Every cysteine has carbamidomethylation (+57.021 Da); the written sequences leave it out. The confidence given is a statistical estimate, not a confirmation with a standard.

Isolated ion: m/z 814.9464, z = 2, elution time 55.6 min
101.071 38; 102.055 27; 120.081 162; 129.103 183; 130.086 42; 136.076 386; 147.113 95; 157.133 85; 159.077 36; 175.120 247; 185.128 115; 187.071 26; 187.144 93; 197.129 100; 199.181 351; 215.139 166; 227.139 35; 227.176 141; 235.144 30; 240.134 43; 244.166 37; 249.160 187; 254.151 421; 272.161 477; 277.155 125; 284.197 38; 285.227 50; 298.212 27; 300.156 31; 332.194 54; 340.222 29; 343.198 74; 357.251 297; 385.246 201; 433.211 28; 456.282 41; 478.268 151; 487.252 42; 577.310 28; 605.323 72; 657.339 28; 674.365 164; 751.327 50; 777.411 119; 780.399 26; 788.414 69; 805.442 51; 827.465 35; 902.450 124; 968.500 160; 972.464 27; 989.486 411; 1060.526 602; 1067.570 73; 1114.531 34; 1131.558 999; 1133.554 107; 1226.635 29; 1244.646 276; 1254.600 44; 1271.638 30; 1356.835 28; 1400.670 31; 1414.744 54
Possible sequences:
1) ITGLIAASNNPMSAIR	0.99
PTMs: none
Calculated mass: 1627.8716 Da
From protein: Glycerol-3-phosphate dehydrogenase [NAD(P)+] (gpsA, A0A0B7GXJ9)
Location: 159-174
Precursor neutral mass: 1627.878 Da
Fragment ions: 1131.558 (y11) | 1060.526 (y10) | 272.161 (b3) | 254.151 (b3-H2O) | 989.486 (y9) | 199.181 (internal LI-CO) | 357.251 (a4) | 1244.646 (y12) | 175.120 (y1) | 385.246 (b4) | 215.139 (b2) | 674.365 (y6) | 227.176 (internal LI) | 902.450 (y8) | 185.128 (internal IA) | 197.129 (b2-H2O) | 187.144 (a2) | 157.133 (internal IA-CO) | 343.198 (internal IAAS) | 788.414 (y7) | 1414.744 (y14) | 284.197 (internal GLI) | 244.166 (a3) | 159.077 (internal TG) | 1114.531 (y11-NH3) | 1226.635 (y12-H2O) | 657.339 (y6-NH3) | 577.310 (y5) | 298.212 (internal LIA) | 972.464 (y9-NH3)

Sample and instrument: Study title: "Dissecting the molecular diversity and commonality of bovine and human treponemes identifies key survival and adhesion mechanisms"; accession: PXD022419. Conditions of this sample: material: cell pellet. The protease here was trypsin. Which instrument? Q Exactive.